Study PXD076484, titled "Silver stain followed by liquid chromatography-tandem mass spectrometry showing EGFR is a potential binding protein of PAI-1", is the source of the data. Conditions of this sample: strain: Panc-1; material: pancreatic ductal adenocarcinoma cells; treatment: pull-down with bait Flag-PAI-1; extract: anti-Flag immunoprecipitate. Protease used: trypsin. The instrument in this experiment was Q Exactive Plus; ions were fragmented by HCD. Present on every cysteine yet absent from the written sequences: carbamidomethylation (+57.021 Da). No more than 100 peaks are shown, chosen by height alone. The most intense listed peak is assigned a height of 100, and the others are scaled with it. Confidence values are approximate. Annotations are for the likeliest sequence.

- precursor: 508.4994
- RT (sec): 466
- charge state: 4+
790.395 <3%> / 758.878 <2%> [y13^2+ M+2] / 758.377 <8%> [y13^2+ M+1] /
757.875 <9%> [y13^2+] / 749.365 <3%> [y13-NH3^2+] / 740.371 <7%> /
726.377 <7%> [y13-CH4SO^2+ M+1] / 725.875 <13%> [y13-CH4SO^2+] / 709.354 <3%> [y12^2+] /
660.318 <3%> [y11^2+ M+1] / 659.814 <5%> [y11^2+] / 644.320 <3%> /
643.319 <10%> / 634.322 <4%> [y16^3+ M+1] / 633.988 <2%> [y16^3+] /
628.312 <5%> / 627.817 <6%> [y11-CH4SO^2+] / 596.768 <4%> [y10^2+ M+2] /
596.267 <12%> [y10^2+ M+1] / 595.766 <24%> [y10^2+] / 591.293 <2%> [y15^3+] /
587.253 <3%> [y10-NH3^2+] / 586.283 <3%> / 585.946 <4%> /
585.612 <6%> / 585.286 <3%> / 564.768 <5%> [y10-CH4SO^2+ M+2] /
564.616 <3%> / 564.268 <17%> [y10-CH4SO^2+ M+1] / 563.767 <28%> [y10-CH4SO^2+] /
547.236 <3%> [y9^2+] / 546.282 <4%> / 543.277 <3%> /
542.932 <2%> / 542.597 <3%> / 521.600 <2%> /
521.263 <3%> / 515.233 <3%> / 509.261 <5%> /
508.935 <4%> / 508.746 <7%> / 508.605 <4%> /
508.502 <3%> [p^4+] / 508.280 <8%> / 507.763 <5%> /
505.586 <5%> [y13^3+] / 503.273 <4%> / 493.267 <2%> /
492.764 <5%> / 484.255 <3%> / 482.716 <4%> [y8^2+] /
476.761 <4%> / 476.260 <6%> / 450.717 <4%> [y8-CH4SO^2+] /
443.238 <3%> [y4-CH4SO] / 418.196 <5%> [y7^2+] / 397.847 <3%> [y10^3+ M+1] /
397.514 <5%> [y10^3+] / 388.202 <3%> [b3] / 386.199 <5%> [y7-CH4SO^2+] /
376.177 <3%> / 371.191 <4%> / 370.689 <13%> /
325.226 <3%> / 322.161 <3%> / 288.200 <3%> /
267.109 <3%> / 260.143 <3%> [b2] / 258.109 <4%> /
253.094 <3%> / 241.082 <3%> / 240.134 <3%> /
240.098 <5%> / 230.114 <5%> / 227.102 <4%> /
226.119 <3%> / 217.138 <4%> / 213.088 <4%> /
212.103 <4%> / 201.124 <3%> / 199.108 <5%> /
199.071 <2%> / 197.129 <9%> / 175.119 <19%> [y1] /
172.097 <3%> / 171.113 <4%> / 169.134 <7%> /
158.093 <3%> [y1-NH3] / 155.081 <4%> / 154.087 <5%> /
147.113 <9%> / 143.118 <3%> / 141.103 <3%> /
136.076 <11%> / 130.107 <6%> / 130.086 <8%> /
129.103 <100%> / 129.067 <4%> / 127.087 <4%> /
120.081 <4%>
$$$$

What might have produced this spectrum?
MKQEPVKPEEGRDM(ox)ANR - 0.99

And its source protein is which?
Transforming protein RhoA (RHOA, P61586), residues 134 to 150.